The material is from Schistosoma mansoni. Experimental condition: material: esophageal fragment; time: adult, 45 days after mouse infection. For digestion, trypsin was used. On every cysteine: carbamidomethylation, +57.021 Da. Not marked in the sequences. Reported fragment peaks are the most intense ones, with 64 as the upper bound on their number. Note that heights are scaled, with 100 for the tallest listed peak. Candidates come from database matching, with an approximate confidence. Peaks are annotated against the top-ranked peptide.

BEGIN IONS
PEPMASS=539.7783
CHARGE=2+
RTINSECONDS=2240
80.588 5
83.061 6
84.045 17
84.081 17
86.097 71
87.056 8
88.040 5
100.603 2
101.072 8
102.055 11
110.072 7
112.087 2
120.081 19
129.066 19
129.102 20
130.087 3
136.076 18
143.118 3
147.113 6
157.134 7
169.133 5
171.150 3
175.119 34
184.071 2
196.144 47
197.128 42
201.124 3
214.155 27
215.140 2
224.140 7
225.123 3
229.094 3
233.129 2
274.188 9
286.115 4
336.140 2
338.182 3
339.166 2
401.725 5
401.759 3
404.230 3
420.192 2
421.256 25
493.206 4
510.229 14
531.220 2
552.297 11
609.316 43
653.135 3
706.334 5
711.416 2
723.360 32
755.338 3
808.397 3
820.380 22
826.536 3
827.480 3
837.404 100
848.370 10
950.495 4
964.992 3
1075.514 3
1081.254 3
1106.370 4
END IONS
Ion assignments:
y1 +R 175.119
y2 +V 274.188
y3 +F 421.256
y4 +M 552.297
y5 +G 609.316
y6 +N 723.360
y7 +N 837.404
y8 +I 950.495
y3-NH3 404.230
y6-NH3 706.334
y7-NH3 820.380
b2-H2O 224.140
b2-NH3 225.123
b3-H2O 338.182
b3-NH3 339.166
b5-NH3 510.229
a1 101.072
a2 214.155
internal-NN 229.094
internal-NNG 286.115
internal-GMF 336.140
Q-NH3 immonium 84.045
L/I immonium 86.097
N immonium 87.056
R-NH3 immonium 112.087
F immonium 120.081
Plausible peptides: {"QINNGMFVR": "almost certain, 99%"}
Modifications: none | Molecular formula: C46H75N15O13S | Calculated monoisotopic mass: 1077.5389 Da | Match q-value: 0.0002